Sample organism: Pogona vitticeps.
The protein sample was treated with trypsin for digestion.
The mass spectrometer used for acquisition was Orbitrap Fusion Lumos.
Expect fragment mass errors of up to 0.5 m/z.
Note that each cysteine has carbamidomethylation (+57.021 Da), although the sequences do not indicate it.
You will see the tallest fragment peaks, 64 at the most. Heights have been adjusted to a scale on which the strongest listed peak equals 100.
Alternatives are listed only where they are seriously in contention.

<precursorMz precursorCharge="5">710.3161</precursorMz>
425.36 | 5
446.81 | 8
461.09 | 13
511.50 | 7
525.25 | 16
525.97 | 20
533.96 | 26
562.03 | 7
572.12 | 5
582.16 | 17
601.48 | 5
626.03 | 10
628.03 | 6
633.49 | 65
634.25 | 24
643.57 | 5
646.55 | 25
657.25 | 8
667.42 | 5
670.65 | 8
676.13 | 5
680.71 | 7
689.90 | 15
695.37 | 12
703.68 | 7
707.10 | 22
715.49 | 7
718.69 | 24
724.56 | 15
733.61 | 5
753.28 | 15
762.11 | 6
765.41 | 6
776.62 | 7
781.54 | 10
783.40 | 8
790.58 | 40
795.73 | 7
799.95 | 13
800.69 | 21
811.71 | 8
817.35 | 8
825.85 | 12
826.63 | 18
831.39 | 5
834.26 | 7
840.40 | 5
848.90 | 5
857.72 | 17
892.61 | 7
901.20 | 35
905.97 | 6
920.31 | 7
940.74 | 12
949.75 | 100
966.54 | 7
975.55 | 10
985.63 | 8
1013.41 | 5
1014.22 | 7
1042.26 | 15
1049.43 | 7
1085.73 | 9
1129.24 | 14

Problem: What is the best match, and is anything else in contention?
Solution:
  AEDHGDASHELESSGGAPSDYGQKFLCDRQQR | 99%

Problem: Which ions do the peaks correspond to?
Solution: y9^2 626.03; y12^2 799.95; y14^2 901.20; y18^2 1042.26; y18^3 695.37; y20^2 1129.24; b8 783.40; b9 920.31; b10 1049.43; b10^2 525.25; b12^2 646.55; b16^2 790.58; b17^2 825.85; b16-H2O^2 781.54; b13^2 or y10^2 689.90; b27^3 or y15^2 949.75; y7 or b20^2 975.55; y19^2 or b22^2 1085.73; p-H2O^5 707.10

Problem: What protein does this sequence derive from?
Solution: Microtubule-associated protein 1A isoform X1 (MAP1A, A0ABM5EWX5), residues 2692 to 2723.